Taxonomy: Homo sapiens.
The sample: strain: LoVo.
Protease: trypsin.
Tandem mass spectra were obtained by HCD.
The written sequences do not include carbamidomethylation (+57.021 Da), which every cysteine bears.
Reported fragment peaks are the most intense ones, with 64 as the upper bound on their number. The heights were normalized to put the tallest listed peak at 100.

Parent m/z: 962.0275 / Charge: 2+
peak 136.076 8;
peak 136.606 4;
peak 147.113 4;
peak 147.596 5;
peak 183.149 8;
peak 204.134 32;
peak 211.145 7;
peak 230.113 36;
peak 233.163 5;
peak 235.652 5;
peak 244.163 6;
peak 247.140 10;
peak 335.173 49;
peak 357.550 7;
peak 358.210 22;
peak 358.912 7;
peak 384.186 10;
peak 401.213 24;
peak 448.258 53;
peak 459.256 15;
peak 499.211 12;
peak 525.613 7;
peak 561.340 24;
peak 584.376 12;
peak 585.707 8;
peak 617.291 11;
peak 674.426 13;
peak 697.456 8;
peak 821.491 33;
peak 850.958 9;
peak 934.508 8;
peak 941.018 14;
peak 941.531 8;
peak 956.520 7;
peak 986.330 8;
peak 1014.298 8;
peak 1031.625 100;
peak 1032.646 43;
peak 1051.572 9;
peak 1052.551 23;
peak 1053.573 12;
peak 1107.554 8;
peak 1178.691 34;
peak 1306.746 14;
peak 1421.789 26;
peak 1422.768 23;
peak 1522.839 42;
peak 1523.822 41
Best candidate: (+43.01)-TQKTDQFPLFLIIMGK
How sure: 0.75
Lower-ranked matches: TQK(+43.01)TDQFPLFLIIMGK 0.25
Positional isomers that this scan does not fully resolve.
Source protein: FAS-associated factor 1 (FAF1, Q9UNN5); Residues: 442-457; Precursor neutral mass: 1922.040 Da
Peak identities (first sequence):
- 147.113: y1
- 183.149: internal-PL-CO
- 204.134: y2
- 211.145: internal-PL
- 335.173: y3
- 358.210: internal-QKT
- 384.186: b3-NH3
- 401.213: b3
- 448.258: y4
- 561.340: y5
- 584.376: internal-PLFLI
- 617.291: b5
- 674.426: y6
- 821.491: y7
- 1031.625: y9
- 1178.691: y10
- 1306.746: y11
- 1421.789: y12
- 1522.839: y13